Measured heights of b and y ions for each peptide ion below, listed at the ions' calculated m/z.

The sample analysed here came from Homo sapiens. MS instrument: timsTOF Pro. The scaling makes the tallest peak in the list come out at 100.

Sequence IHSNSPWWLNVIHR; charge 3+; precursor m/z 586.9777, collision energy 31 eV
{251.150, 16} [b2+]
{312.178, 19} [y2+]
{338.182, 18} [b3+]
{376.232, 10} [y6++]
{411.698, 19} [b7++]
{425.262, 23} [y3+]
{452.225, 2} [b4+]
{504.738, 27} [b8++]
{524.330, 44} [y4+]
{539.257, 22} [b5+]
{561.280, 14} [b9++]
{610.838, 22} [y9++]
{618.301, 11} [b10++]
{636.310, 23} [b6+]
{638.373, 100} [y5+]
{654.354, 11} [y10++]
{667.836, 10} [b11++]
{751.457, 52} [y6+]
{822.389, 47} [b7+]
{823.421, 11} [y13++]
{937.537, 25} [y7+]
{1008.469, 27} [b8+]
{1123.616, 5} [y8+]
{1220.669, 13} [y9+]

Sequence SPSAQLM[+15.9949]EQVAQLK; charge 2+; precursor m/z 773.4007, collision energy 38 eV
{260.197, 62} [y2+]
{272.124, 30} [b3+]
{343.161, 12} [b4+]
{388.255, 50} [y3+]
{459.293, 83} [y4+]
{471.220, 35} [b5+]
{558.361, 18} [y5+]
{584.304, 53} [b6+]
{686.420, 21} [y6+]
{731.339, 26} [b7+]
{815.462, 39} [y7+]
{860.382, 47} [b8+]
{962.498, 100} [y8+]
{988.440, 45} [b9+]
{1075.582, 67} [y9+]
{1087.509, 60} [b10+]
{1158.546, 43} [b11+]
{1203.640, 21} [y10+]
{1274.677, 62} [y11+]
{1361.709, 56} [y12+]

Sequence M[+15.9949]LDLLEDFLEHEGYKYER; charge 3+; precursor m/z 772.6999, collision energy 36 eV
{261.127, 39} [b2+]
{304.162, 10} [y2+]
{376.154, 100} [b3+]
{408.206, 10} [y6++]
{467.225, 23} [y3+]
{489.238, 83} [b4+]
{541.257, 55} [y8++]
{595.320, 31} [y4+]
{602.322, 23} [b5+]
{605.778, 34} [y9++]
{662.320, 12} [y10++]
{686.826, 10} [b11++]
{731.364, 8} [b6+]
{735.854, 35} [y11++]
{751.348, 14} [b12++]
{758.383, 10} [y5+]
{779.858, 14} [b13++]
{793.368, 37} [y12++]
{815.405, 38} [y6+]
{846.391, 19} [b7+]
{857.889, 82} [y13++]
{914.431, 99} [y14++]
{925.438, 11} [b15++]
{944.447, 22} [y7+]
{970.973, 52} [y15++]
{993.460, 6} [b8+]
{1028.487, 90} [y16++]
{1071.490, 4} [b17++]
{1081.506, 42} [y8+]
{1085.029, 13} [y17++]
{1210.549, 16} [y9+]
{1235.586, 2} [b10+]
{1323.633, 13} [y10+]
{1470.701, 7} [y11+]

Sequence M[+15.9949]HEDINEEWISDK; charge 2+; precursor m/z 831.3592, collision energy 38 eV
{262.140, 30} [y2+]
{285.102, 30} [b2+]
{349.172, 50} [y3+]
{414.144, 53} [b3+]
{462.256, 100} [y4+]
{529.171, 25} [b4+]
{642.255, 16} [b5+]
{648.335, 51} [y5+]
{756.298, 19} [b6+]
{777.378, 15} [y6+]
{885.341, 31} [b7+]
{906.420, 9} [y7+]
{1014.383, 24} [b8+]
{1020.463, 22} [y8+]
{1133.547, 4} [y9+]
{1200.463, 9} [b9+]
{1248.574, 28} [y10+]
{1313.547, 38} [b10+]
{1377.617, 17} [y11+]

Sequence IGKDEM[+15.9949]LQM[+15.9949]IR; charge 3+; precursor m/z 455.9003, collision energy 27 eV
{288.203, 29} [y2+]
{299.208, 14} [b3+]
{412.212, 18} [y6++]
{414.235, 26} [b4+]
{435.238, 38} [y3+]
{466.231, 3} [b8++]
{543.277, 14} [b5+]
{563.297, 100} [y4+]
{598.294, 20} [y9++]
{626.805, 35} [y10++]
{676.381, 32} [y5+]
{690.313, 16} [b6+]
{823.416, 10} [y6+]
{931.455, 8} [b8+]
{952.459, 19} [y7+]
{1067.486, 11} [y8+]

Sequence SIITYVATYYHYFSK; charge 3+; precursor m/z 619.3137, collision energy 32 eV
{314.207, 41} [b3+]
{381.213, 53} [y3+]
{415.255, 49} [b4+]
{504.235, 62} [y7++]
{544.277, 49} [y4+]
{554.759, 54} [y8++]
{578.318, 63} [b5+]
{590.277, 57} [y9++]
{639.811, 55} [y10++]
{677.387, 26} [b6+]
{681.336, 63} [y5+]
{721.343, 100} [y11++]
{771.867, 12} [y12++]
{844.399, 69} [y6+]
{855.414, 37} [b14++]
{1007.462, 38} [y7+]
{1108.510, 30} [y8+]
{1179.547, 28} [y9+]
{1278.615, 32} [y10+]